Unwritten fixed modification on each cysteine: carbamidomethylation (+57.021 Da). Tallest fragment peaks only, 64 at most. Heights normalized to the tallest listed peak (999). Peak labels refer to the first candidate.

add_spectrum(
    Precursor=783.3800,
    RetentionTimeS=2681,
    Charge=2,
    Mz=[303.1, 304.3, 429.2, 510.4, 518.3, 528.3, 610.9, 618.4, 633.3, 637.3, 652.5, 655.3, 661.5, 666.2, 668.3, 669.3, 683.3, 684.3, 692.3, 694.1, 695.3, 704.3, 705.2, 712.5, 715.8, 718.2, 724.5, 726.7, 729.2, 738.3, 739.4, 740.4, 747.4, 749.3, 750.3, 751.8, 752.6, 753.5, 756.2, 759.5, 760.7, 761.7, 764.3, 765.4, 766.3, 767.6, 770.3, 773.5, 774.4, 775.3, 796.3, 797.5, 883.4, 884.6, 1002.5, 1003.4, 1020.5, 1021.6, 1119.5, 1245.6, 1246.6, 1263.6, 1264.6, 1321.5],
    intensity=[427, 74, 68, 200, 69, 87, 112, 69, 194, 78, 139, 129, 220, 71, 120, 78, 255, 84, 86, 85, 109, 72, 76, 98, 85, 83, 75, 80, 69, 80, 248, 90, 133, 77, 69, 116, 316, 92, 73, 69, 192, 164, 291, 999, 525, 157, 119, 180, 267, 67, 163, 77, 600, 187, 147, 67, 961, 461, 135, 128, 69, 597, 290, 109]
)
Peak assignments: 1020.5 y8+ | 883.4 y7+ | 1263.6 b11+ | 1021.6 y8+ isotope | 303.1 y2+ | 1264.6 b11+ isotope | 774.4 parent-H2O++ | 683.3 b6+ | 661.5 y11++ | 633.3 y5+ | 796.3 y6+ | 1002.5 y8-H2O+ | 1119.5 y9+ | 1245.6 b11-H2O+ | 770.3 b7+ | 610.9 y10++ | 1321.5 y11+ | 528.3 b5-H2O+ | 684.3 b6+ isotope | 518.3 a5+ | 429.2 b4-H2O+
Leading candidate: LMTTVHSYTNDQR
Confidence: 99%
Other possibilities: none close
Precursor mass error: +9.6 ppm
Share of listed intensity explained: 47%
Cleavages seen: 8 of 12
Observed mass: 1564.745 Da
Specificity: one end was not made by the enzyme
Order not fixed by the main ion series: L1-M2, T9-D11, Q12-R13

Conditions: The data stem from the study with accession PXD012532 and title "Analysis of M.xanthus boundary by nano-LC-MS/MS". The sample comes from Myxococcus xanthus DK 1622. Conditions of this sample: strain: DK1622; material: colony cells from interaction zone; medium: CTT agar (1.5%); pairing: wild type with wild type (non-boundary); genotype: wild type. Enzymatic digestion was performed using trypsin. The measurements used LTQ Orbitrap Velos as the mass spectrometer and CID for fragmentation. Fragment m/z values are accurate only to about 0.5.